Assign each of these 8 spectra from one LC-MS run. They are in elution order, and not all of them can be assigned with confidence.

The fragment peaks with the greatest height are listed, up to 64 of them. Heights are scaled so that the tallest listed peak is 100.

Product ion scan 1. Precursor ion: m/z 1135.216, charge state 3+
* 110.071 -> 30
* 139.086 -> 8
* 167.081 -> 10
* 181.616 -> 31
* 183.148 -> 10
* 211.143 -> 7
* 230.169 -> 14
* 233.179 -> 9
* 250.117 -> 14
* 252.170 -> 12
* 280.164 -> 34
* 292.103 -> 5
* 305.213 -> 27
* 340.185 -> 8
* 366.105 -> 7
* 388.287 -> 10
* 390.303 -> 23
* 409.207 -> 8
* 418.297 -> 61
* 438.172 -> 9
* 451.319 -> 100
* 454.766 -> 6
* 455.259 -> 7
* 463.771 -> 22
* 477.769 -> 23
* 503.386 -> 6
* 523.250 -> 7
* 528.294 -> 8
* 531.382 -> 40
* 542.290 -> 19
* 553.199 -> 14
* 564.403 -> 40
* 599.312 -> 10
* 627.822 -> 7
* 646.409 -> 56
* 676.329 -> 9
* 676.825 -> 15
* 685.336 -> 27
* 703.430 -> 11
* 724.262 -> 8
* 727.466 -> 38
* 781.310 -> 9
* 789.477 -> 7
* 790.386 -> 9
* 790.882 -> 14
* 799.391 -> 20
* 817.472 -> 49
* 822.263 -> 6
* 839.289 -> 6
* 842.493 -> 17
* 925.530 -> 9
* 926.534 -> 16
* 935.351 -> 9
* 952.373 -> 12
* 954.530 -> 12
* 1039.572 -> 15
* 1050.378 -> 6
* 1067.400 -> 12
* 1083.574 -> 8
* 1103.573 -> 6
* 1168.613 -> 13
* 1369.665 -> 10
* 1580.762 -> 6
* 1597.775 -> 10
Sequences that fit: {"[TMTpro]-LLNGNHENGDLDPTS[Phospho]PLENM[Oxidation]DYIK[TMTpro]": 0.75, "[TMTpro]-LLNGNHENGDLDPT[Phospho]SPLENM[Oxidation]DYIK[TMTpro]": 0.15}
Labelled peaks, assuming the first: 451.319 (y(1)); 564.403 (y(2)); 727.466 (y(3)); 842.493 (y(4)); 1103.573 (y(6)); 418.297 (b(1)); 531.382 (b(2)); 925.530 (y(5)-CH4SO); 1039.572 (y(6)-CH4SO); 1168.613 (y(7)-CH4SO); 676.329 (b(10)-NH3++); 790.386 (b(12)-NH3++); 390.303 (a(1)); 503.386 (a(2)); 340.185 (PLE internal); 366.105 (PTS[Phospho] internal); 438.172 (GNHE internal); 110.071 (Imm-H); 305.213 (whole tag); 790.882 (b(12)-NH3++ M+1)

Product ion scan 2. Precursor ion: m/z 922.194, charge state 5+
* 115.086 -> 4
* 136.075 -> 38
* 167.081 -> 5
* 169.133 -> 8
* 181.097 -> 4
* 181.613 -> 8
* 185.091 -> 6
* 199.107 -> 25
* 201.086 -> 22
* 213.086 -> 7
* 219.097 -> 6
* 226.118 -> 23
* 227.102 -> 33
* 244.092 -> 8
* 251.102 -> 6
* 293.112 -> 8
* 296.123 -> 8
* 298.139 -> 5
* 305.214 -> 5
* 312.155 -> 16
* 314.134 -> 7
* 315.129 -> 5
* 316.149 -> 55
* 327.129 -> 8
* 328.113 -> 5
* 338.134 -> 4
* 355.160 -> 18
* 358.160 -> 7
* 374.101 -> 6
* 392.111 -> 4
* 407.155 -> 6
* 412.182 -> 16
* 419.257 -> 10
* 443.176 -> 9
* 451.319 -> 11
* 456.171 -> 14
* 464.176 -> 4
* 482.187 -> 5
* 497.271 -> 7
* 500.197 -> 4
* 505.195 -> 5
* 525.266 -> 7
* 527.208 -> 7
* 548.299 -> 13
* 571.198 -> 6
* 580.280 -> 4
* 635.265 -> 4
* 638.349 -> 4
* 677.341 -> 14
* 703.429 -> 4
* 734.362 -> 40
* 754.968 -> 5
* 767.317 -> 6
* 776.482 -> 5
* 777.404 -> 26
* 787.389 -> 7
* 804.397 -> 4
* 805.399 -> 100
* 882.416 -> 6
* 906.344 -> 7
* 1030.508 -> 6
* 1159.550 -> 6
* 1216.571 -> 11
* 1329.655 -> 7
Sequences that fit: {"[TMTpro]-NEEGAPQEGILEDMPVDPDNEAYEM[Oxidation]PSEEGYQDYEPEA": 0.45, "[TMTpro]-NEEGAPQEGILEDM[Oxidation]PVDPDNEAYEMPSEEGYQDYEPEA": 0.40}
Labelled peaks, assuming the first: 219.097 (y(2)); 316.149 (y(3)); 419.257 (b(1)); 548.299 (b(2)); 677.341 (b(3)); 734.362 (b(4)); 805.399 (b(5)); 1030.508 (b(7)); 1159.550 (b(8)); 1216.571 (b(9)); 1329.655 (b(10)); 201.086 (y(2)-H2O); 298.139 (y(3)-H2O); 787.389 (b(5)-H2O); 777.404 (a(5)); 167.081 (PS-H2O internal); 185.091 (PS internal); 199.107 (EP-CO internal); 213.086 (DP internal); 226.118 (PQ internal); 227.102 (EP internal); 244.092 (NE internal); 293.112 (YE internal); 296.123 (PSE-H2O internal); 312.155 (PVD internal); 314.134 (PSE internal); 315.129 (QEG internal); 327.129 (PDN internal); 328.113 (DPD internal); 355.160 (PQE internal); 358.160 (LED internal); 407.155 (YQD internal); 412.182 (PQEG internal); 443.176 (PSEE internal); 456.171 (PDNE internal); 464.176 (GYQD internal); 500.197 (PSEEG internal); 505.195 (DYEP internal); 525.266 (PQEGI internal); 527.208 (PDNEA internal); 638.349 (PQEGIL internal); 136.075 (Imm-Y); 305.214 (whole tag)

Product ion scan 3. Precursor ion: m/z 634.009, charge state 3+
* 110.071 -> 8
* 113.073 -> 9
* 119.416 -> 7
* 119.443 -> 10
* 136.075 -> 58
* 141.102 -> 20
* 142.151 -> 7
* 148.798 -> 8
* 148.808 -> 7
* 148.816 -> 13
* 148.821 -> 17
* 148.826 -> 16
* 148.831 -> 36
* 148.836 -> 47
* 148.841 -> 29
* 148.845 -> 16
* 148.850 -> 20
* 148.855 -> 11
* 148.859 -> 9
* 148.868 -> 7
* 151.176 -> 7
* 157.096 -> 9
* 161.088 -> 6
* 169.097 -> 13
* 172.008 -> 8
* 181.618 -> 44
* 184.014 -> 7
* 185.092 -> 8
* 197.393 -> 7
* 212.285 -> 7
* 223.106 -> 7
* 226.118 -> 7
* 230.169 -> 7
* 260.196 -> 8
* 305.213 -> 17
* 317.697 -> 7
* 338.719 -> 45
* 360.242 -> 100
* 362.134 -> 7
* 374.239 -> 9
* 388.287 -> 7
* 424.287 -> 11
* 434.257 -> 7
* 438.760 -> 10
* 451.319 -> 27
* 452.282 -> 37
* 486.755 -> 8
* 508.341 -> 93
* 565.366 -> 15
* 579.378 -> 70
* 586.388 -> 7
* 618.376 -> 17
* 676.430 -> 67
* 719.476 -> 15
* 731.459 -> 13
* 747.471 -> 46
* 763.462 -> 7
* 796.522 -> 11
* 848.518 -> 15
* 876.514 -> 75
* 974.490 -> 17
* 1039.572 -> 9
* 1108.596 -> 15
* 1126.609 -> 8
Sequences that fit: {"[TMTpro]-FLS[Phospho]LEYSPAGK[TMTpro]": 0.99}
PTMs: a TMTpro tag on the N-terminus, phosphorylation on S3 and a TMTpro tag on K11; Cleavages seen: 8 of 10; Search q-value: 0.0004
Labelled peaks: 451.319 (y(1)); 508.341 (y(2)); 579.378 (y(3)); 676.430 (y(4)); 338.719 (y(4)++); 763.462 (y(5)); 452.282 (b(1)); 565.366 (b(2)); 974.490 (b(5)); 747.471 (b(4)-H3PO4); 876.514 (b(5)-H3PO4); 1039.572 (b(6)-H3PO4); 1126.609 (b(7)-H3PO4); 424.287 (a(1)); 141.102 (PA-CO internal); 157.096 (SP-CO internal); 169.097 (PA internal); 185.092 (SP internal); 226.118 (PAG internal); 136.075 (Imm-Y); 305.213 (whole tag)

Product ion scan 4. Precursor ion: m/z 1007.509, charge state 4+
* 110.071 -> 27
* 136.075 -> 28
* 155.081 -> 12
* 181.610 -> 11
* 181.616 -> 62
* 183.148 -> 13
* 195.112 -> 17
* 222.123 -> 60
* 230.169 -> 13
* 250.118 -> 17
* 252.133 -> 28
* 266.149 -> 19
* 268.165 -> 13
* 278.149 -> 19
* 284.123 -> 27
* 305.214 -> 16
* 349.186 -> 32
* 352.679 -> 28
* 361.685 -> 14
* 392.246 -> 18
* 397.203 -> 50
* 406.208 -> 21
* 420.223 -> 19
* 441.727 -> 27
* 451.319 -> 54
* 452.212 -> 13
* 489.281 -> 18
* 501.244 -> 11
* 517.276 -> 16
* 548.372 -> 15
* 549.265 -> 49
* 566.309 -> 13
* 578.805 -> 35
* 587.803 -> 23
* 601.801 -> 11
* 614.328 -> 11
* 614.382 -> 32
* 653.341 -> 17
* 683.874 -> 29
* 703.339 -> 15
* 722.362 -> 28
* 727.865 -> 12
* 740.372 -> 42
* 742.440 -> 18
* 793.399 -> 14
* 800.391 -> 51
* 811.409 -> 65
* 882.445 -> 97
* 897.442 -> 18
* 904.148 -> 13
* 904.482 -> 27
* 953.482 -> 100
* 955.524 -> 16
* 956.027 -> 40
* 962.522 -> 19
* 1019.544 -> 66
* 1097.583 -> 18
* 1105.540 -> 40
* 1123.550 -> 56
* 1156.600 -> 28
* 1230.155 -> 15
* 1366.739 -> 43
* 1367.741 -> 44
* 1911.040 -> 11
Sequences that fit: {"[TMTpro]-SSSSSAAAST[Phospho]PPPGPPAPADPLGYLPLHGGYQYK[TMTpro]": 0.55, "[TMTpro]-SSSSSAAAS[Phospho]TPPPGPPAPADPLGYLPLHGGYQYK[TMTpro]": 0.30}
Labelled peaks, assuming the first: 451.319 (y(1)); 614.382 (y(2)); 742.440 (y(3)); 962.522 (y(5)); 1019.544 (y(6)); 1156.600 (y(7)); 578.805 (y(7)++); 1366.739 (y(9)); 683.874 (y(9)++); 955.524 (y(14)++); 392.246 (b(1)); 566.309 (b(3)); 653.341 (b(4)); 740.372 (b(5)); 811.409 (b(6)); 882.445 (b(7)); 953.482 (b(8)); 722.362 (b(5)-H2O); 793.399 (b(6)-H2O); 1123.550 (b(10)-H3PO4); 155.081 (PG internal); 195.112 (PP internal); 252.133 (PPG internal); 266.149 (PPA internal); 268.165 (PLG internal); 284.123 (PAD internal); 349.186 (PPPG internal); 420.223 (PGPPA internal); 452.212 (PAPAD internal); 517.276 (PPGPPA internal); 549.265 (PPAPAD internal); 110.071 (Imm-H); 136.075 (Imm-Y); 305.214 (whole tag); 1367.741 (y(9) M+1)

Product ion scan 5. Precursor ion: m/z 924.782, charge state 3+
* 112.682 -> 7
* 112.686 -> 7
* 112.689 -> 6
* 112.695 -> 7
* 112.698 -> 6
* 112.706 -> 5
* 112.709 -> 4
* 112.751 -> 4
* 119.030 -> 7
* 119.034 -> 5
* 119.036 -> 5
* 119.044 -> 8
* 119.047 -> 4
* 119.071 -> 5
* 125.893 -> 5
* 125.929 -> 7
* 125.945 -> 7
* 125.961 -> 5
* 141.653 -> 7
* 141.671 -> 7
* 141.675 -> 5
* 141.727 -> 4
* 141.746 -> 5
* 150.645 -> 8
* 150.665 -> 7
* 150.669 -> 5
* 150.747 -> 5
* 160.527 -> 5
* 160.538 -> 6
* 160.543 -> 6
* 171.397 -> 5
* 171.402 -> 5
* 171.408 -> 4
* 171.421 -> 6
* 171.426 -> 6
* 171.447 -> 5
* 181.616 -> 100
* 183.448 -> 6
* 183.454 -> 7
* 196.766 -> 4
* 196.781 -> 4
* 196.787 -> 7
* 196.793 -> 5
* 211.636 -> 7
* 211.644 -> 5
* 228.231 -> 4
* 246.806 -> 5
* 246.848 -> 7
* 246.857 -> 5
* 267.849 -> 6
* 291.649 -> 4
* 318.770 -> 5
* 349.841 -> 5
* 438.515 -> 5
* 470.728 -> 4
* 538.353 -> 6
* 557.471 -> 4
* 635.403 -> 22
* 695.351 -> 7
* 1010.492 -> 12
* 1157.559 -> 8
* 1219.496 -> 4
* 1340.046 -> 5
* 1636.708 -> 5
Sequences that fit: {"[TMTpro]-SDTSISDFLS[Phospho]EEDDIVPSK[TMTpro]": 0.90}
PTMs: a TMTpro tag on the N-terminus, phosphorylation on S10 and a TMTpro tag on K19; Cleavages seen: 5 of 18; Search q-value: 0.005
Labelled peaks: 538.353 (y(2)); 635.403 (y(3)); 695.351 (b(4)); 1010.492 (b(7)); 1157.559 (b(8))

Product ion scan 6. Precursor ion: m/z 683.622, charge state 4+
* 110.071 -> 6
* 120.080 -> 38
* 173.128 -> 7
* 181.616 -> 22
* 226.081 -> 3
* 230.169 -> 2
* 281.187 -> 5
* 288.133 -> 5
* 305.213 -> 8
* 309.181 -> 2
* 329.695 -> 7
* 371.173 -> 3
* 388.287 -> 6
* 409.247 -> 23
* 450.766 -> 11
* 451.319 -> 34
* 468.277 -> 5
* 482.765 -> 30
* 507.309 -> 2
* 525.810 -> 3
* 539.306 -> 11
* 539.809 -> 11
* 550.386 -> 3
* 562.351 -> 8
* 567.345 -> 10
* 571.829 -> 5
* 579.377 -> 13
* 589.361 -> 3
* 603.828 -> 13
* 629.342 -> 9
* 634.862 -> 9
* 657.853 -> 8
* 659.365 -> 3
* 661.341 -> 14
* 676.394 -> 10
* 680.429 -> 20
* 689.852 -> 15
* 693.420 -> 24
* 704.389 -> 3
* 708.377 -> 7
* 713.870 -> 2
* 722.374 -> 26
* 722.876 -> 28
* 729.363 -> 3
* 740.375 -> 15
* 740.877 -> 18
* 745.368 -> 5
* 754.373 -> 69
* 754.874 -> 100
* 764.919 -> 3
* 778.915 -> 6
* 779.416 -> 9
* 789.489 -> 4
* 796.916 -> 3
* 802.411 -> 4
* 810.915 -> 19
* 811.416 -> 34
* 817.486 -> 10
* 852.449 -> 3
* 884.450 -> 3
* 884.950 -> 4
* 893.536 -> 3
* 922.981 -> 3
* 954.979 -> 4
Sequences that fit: {"[TMTpro]-YVLHM[Oxidation]IEDGEIFASINQK[TMTpro]": 0.99}
PTMs: a TMTpro tag on the N-terminus, oxidation on M5 and a TMTpro tag on K18; Cleavages seen: 16 of 17; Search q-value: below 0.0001
Labelled peaks: 451.319 (y(1)); 579.377 (y(2)); 693.420 (y(3)); 893.536 (y(5)); 722.374 (y(16)+++); 468.277 (b(1)); 567.345 (b(2)); 680.429 (b(3)); 817.486 (b(4)); 409.247 (b(4)++); 482.765 (b(5)++); 539.306 (b(6)++); 603.828 (b(7)++); 661.341 (b(8)++); 689.852 (b(9)++); 754.373 (b(10)++); 810.915 (b(11)++); 884.450 (b(12)++); 562.351 (y(2)-NH3); 676.394 (y(3)-NH3); 745.368 (b(10)-H2O++); 789.489 (a(4)); 110.071 (Imm-H); 120.080 (Imm-F); 305.213 (whole tag); 539.809 (b(6)++ M+1); 754.874 (b(10)++ M+1); 811.416 (b(11)++ M+1); 884.950 (b(12)++ M+1)

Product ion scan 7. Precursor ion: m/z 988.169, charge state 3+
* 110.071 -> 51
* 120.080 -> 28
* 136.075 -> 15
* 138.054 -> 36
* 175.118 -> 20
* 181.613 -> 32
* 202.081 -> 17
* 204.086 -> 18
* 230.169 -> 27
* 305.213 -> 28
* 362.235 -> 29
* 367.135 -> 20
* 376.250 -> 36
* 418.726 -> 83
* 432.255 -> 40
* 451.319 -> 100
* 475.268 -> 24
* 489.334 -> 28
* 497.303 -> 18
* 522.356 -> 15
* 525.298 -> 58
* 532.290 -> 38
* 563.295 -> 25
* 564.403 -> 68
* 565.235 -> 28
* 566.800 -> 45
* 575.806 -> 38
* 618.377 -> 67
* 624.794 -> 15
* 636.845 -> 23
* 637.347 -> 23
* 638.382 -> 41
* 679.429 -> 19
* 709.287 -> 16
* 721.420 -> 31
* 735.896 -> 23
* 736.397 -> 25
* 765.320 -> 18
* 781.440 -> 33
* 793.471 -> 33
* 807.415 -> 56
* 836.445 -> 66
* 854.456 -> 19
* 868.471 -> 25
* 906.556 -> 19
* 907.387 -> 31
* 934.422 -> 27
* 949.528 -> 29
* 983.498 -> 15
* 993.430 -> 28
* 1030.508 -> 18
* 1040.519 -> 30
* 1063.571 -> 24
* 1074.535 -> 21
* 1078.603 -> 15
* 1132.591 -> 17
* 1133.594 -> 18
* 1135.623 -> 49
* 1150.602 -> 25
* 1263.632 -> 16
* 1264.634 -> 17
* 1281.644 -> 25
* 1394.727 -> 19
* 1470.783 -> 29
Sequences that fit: {"[TMTpro]-GYLT[Phospho]DLNSMIPTHGGDINDIK[TMTpro]": 0.99}
PTMs: a TMTpro tag on the N-terminus, phosphorylation on T4 and a TMTpro tag on K21; Cleavages seen: 13 of 20; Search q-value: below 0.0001
Labelled peaks: 451.319 (y(1)); 564.403 (y(2)); 679.429 (y(3)); 793.471 (y(4)); 906.556 (y(5)); 1078.603 (y(7)); 1135.623 (y(8)); 636.845 (y(9)++); 1470.783 (y(11)); 735.896 (y(11)++); 362.235 (b(1)); 525.298 (b(2)); 638.382 (b(3)); 934.422 (b(5)); 721.420 (b(4)-H3PO4); 836.445 (b(5)-H3PO4); 949.528 (b(6)-H3PO4); 1063.571 (b(7)-H3PO4); 1150.602 (b(8)-H3PO4); 1281.644 (b(9)-H3PO4); 1394.727 (b(10)-H3PO4); 497.303 (a(2)); 202.081 (NS internal); 367.135 (HGGD internal); 565.235 (PTHGGD internal); 110.071 (Imm-H); 136.075 (Imm-Y); 305.213 (whole tag); 637.347 (y(9)++ M+1); 736.397 (y(11)++ M+1)

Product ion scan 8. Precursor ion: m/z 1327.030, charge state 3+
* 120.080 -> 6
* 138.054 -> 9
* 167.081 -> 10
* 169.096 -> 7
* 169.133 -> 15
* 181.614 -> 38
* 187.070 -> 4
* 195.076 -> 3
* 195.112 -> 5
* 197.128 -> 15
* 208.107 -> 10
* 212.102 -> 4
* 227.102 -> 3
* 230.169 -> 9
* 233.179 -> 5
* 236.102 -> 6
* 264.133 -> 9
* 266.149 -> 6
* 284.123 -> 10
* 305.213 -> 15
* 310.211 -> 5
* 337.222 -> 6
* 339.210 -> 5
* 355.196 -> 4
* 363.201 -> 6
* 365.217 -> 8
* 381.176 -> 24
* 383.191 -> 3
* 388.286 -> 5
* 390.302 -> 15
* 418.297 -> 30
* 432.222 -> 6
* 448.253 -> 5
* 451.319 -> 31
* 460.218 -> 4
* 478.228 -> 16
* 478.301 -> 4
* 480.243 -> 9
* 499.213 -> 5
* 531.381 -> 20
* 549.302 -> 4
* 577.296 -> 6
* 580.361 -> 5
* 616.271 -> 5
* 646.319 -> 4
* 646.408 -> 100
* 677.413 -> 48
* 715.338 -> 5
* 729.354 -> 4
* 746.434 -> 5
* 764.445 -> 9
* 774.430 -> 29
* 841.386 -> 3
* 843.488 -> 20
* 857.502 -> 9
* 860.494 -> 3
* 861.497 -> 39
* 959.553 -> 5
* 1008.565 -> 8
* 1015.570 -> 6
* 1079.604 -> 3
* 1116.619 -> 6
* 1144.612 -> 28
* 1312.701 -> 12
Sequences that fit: {"[TMTpro]-ILDPNTGEPAPVLSS[Phospho]PPPADVSTFLAFPSPEK[TMTpro]": 0.45, "[TMTpro]-ILDPNTGEPAPVLSSPPPADVS[Phospho]TFLAFPSPEK[TMTpro]": 0.20, "[TMTpro]-ILDPNTGEPAPVLS[Phospho]SPPPADVSTFLAFPSPEK[TMTpro]": 0.10, "[TMTpro]-ILDPNTGEPAPVLSSPPPADVST[Phospho]FLAFPSPEK[TMTpro]": 0.10}
Labelled peaks, assuming the first: 451.319 (y(1)); 580.361 (y(2)); 677.413 (y(3)); 339.210 (y(3)++); 764.445 (y(4)); 861.497 (y(5)); 1008.565 (y(6)); 1079.604 (y(7)); 418.297 (b(1)); 531.381 (b(2)); 646.408 (b(3)); 857.502 (b(5)); 1015.570 (b(7)); 1144.612 (b(8)); 1312.701 (b(10)); 746.434 (y(4)-H2O); 843.488 (y(5)-H2O); 390.302 (a(1)); 1116.619 (a(8)); 169.096 (PA internal); 169.133 (PV-CO internal); 187.070 (GE internal); 195.112 (PP internal); 197.128 (PV internal); 212.102 (PN internal); 227.102 (EP internal); 266.149 (PAP internal); 284.123 (GEP internal); 310.211 (PVL internal); 363.201 (PPPA internal); 365.217 (PAPV internal); 381.176 (PPAD internal); 383.191 (PADV internal); 478.228 (PPPAD internal); 478.301 (PAPVL internal); 480.243 (PPADV internal); 499.213 (PNTGE internal); 577.296 (PPPADV internal); 120.080 (Imm-F); 305.213 (whole tag)

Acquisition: The sample was obtained from Homo sapiens. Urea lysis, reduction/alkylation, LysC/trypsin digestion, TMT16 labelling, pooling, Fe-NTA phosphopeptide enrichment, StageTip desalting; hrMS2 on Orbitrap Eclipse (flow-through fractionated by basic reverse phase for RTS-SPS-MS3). Recorded for this sample: strain: RPE1; material: cells; tmt mix: wild type and Cdh1 mutant, barasertib and untreated. Peptides were generated by digestion with trypsin. The measurements used Orbitrap Eclipse as the mass spectrometer and HCD for fragmentation.